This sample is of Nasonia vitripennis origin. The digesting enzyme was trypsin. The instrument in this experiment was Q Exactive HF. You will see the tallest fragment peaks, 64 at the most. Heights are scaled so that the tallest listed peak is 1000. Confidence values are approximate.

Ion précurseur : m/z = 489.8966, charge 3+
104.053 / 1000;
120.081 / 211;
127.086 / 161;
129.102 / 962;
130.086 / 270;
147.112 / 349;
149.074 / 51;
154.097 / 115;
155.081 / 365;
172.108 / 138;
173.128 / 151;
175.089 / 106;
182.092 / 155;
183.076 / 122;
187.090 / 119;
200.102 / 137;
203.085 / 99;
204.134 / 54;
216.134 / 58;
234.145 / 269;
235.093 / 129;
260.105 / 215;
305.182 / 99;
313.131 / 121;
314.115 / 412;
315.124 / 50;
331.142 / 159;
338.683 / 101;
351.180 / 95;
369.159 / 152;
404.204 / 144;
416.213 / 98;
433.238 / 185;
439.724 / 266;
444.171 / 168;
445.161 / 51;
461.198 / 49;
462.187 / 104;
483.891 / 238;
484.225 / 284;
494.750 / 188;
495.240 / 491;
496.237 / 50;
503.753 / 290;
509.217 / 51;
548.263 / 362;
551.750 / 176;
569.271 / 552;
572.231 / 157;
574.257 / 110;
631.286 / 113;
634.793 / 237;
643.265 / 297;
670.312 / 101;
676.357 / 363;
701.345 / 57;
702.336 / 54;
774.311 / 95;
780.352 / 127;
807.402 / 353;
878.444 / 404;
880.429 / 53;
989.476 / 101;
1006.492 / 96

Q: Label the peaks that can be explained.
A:
mz,ion
104.053,imm. M
129.102,y1-H2O
569.271,y10^2
495.240,y9-NH3^2
314.115,b3-NH3
878.444,y8
676.357,y6
548.263,y5
807.402,y7
147.112,y1
643.265,b6-H2O
503.753,y9^2
484.225,precursor-NH3^3
130.086,y1-NH3
234.145,y2
439.724,y8^2
483.891,precursor-H2O^3
634.793,y11^2
260.105,internal-MQ
494.750,y9-H2O^2
433.238,y4
444.171,b4-H2O
331.142,b3
572.231,b5-H2O
182.092,b2-H2O
404.204,y7^2
172.108,a2
200.102,b2
183.076,b2-NH3
313.131,b3-H2O
175.089,internal-AM-CO
462.187,b4
338.683,y6^2
989.476,y9-NH3
670.312,y12^2
305.182,y3
203.085,internal-AM
416.213,y4-NH3
1006.492,y9
774.311,b7-H2O
216.134,y2-H2O
445.161,b4-NH3
509.217,b9-H2O^2

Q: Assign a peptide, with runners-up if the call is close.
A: QAMMQAMKDQASK
Conf.: confident, 99%

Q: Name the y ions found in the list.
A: y1, y2, y3, y4, y5, y6, y7, y8, y9, y10, y11 and y12.

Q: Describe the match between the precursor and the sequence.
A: The m/z should be 489.8966 in theory, so the error is 0.0 ppm.